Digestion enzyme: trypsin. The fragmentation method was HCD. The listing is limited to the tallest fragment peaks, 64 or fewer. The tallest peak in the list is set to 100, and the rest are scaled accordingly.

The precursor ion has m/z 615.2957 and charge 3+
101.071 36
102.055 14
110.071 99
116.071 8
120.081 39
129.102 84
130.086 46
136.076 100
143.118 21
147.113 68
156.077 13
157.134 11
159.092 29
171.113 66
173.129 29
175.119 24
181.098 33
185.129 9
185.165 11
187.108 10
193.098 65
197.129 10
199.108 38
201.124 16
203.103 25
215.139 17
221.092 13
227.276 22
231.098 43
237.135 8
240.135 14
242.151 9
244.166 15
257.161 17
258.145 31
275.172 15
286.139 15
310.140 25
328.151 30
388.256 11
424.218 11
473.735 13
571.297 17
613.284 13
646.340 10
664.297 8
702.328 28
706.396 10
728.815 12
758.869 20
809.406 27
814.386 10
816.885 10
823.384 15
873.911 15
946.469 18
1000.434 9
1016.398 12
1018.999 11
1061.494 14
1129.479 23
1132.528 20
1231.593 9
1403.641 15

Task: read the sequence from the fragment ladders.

Precursor m/z 615.2957, charge 3+, neutral mass 1842.865 Da.

y-ion series, C-terminus onward, starting at 19.018 (water plus a proton):
y1 147.113: +128.095 = K
y2 275.172: +128.059 = Q
y3 388.256: +113.084 = L/I
y5 646.340: +258.084 = tentatively E + E
y6 809.406: +163.066 = Y
y7 946.469: +137.063 = H
y8 1061.494: +115.025 = D
y9 1132.528: +71.034 = A
y10 1231.593: +99.065 = V
y12 1403.641: +172.048 = a gap that could be D + G
From the last y ion to the whole peptide (MH+): 440.23 = a gap (residues unknown)

b ions in order from the N-terminus, measured from a proton (1.007):
b2 199.108: +198.101 = a gap that could be P + T
b3 328.151: +129.043 = E
b 613.284: +285.133 = a gap that could be E + R, or V + W

Between the cleavages of b 328.151 and y 1403.641, by the precursor mass: 113.09 = L/I

Sequence with mass gaps: (198.101 Da)EL(172.048 Da)VADHY(258.084 Da)LQK. Any L could be I.

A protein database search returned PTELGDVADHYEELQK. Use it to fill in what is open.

198.101 Da is PT, whose residues add up to 198.100.
172.048 Da is GD, whose residues add up to 172.048.
258.084 Da is EE, whose residues add up to 258.085.
Whole peptide: calculated 1842.864 Da, measured 1842.865.

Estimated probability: 0.99
Identified fragments: Imm-Y (136.08) | Imm-H (110.07) | y1-H2O (129.10) | y1 (147.11) | a2 (171.11) | y1-NH3 (130.09) | int. TE (231.10) | b2 (199.11) | Imm-Q (101.07) | b2-H2O (181.10) | y2-NH3 (258.15) | b3 (328.15) | y12++ (702.33) | y6 (809.41) | int. TE-CO (203.10) | b3-H2O (310.14) | y13++ (758.87) | y9 (1132.53) | y7 (946.47) | y2-H2O (257.16) | y14++ (823.38) | y15++ (873.91) | y12 (1403.64) | y2 (275.17) | int. LGD (286.14) | y8 (1061.49) | Imm-E (102.06) | y7++ (473.74) | b6 (613.28) | b13++ (728.82) | y3 (388.26) | y5 (646.34) | y14-H2O++ (814.39) | int. LQ (242.15) | y10 (1231.59) | b12++ (664.30)